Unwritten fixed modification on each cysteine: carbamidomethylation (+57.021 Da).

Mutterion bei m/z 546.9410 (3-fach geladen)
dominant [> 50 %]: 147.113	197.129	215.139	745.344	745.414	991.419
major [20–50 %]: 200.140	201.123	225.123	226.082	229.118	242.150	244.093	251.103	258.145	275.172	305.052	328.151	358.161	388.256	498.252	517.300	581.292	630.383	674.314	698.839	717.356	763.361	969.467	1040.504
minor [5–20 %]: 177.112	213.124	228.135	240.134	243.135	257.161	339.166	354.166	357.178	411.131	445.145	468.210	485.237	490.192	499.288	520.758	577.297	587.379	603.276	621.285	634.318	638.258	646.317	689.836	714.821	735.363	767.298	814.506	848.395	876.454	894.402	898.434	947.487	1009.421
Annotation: nothing assigned
Leading candidate: no confident match
Measured neutral mass: 1637.801 Da

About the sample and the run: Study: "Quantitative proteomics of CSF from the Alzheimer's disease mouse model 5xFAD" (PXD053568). Sample origin: Mus musculus. Recorded for this sample: material: cerebrospinal fluid. Proteins were proteolysed with trypsin. Acquired on Q Exactive HF with HCD.